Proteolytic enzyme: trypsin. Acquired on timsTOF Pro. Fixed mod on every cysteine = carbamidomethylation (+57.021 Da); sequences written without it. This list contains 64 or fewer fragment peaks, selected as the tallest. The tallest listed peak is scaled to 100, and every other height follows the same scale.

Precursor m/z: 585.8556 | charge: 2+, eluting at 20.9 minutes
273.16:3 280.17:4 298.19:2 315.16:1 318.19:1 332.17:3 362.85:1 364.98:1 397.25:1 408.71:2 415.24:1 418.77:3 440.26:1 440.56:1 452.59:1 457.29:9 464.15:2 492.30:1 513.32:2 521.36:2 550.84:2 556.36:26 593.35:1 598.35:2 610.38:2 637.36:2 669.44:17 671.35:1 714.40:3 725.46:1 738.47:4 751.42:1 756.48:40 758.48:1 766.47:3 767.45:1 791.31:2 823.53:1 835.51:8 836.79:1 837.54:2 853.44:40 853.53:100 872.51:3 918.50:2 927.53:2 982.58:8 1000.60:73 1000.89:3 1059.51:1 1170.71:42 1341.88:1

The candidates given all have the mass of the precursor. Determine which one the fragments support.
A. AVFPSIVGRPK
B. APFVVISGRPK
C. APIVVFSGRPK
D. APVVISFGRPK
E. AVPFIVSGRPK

The answer is A.

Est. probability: 99%
Annotation: 318.19 b3, 397.25 internal PSIV, 415.24 b4, 440.26 y4-NH3, 457.29 y4, 492.30 y9-NH3^2+, 556.36 y5, 669.44 y6, 738.47 y7-H2O, 756.48 y7, 835.51 y8-H2O, 853.53 y8, 927.53 b9, 982.58 y9-H2O, 1000.60 y9, 1170.71 p